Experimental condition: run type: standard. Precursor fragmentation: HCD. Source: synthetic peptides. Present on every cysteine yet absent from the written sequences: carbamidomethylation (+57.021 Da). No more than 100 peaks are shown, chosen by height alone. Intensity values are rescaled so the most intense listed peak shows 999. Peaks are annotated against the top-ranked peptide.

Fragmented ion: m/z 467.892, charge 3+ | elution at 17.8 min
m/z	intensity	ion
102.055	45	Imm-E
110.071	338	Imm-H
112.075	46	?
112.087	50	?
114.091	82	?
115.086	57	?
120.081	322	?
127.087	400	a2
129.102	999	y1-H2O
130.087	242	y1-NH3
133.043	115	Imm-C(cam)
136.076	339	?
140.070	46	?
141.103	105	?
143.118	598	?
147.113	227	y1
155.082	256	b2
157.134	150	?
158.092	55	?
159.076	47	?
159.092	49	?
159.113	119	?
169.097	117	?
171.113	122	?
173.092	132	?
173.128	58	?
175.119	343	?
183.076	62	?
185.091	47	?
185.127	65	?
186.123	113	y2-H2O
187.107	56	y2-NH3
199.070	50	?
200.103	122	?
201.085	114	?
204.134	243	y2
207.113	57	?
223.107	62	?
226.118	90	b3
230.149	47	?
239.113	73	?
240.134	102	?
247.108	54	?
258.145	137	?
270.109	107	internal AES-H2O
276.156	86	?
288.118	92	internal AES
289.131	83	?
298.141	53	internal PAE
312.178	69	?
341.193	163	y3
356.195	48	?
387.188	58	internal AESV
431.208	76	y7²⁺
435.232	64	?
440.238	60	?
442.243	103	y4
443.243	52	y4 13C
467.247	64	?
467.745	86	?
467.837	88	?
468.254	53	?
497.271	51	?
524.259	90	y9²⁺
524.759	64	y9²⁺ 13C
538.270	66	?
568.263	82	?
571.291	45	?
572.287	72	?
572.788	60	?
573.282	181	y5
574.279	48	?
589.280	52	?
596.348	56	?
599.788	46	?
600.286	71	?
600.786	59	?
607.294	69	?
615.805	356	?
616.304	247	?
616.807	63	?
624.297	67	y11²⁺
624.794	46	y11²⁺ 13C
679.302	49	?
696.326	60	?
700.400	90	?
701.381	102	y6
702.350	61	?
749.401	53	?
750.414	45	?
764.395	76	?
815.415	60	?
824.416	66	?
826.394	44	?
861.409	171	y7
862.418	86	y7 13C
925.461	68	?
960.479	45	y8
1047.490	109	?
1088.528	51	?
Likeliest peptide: GPAESVCKMTHGK, probability 99%
Modified residues: only the fixed ones | Elemental formula: C57H96N18O19S2 | Calculated mass: 1400.6541 Da | Explained intensity: 41% | Bond coverage: 11 of 12 | Precursor neutral mass: 1400.654 Da | Order not fixed by the main ion series: G1-P2